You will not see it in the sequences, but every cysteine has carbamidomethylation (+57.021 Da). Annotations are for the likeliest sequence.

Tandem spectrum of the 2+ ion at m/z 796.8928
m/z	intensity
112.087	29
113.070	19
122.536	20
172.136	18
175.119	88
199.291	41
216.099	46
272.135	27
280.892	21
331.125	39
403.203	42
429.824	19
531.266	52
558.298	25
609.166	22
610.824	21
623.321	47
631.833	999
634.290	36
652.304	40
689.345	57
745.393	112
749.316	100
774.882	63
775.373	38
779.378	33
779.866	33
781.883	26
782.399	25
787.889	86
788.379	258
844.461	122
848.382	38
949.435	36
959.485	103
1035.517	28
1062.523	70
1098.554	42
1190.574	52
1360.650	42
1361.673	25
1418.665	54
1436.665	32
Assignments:
175.119 → y1
403.203 → y3
531.266 → y4
745.393 → y6
844.461 → y7
959.485 → y8
558.298 → y9^2+
631.833 → y10^2+
689.345 → y11^2+
216.099 → b2
331.125 → b3
634.290 → b5
749.316 → b6
848.382 → b7
949.435 → b8
1062.523 → b9
1190.574 → b10
1418.665 → b12
272.135 → y2-NH3
1098.554 → y9-NH3
623.321 → y10-NH3^2+
1360.650 → y11-NH3
787.889 → prec-H2O^2+
788.379 → prec-NH3^2+
112.087 → Imm-R-NH3
Candidate: SQDFRDVTIQNNR [almost certain, 99%]
Modifications: none; Formula: C65H105N23O24; Error: +0.5 ppm; Intensity explained: 83%; Bonds covered: 10 of 12; From protein: Uncharacterized protein (BATR1942_03655, A0ABM5LV06); Residues: 411-423; Organism: Bacillus atrophaeus; Precursor neutral mass: 1591.771 Da; Order taken from the database: S1-Q2

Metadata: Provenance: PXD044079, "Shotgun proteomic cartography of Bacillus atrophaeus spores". Sample: Bacillus atrophaeus ATCC 9372. The sample: strain: ATCC 9372; material: spores; extract: SDS-PAGE single band, trypsin digest. Cleaved with trypsin. Recorded on Q Exactive HF.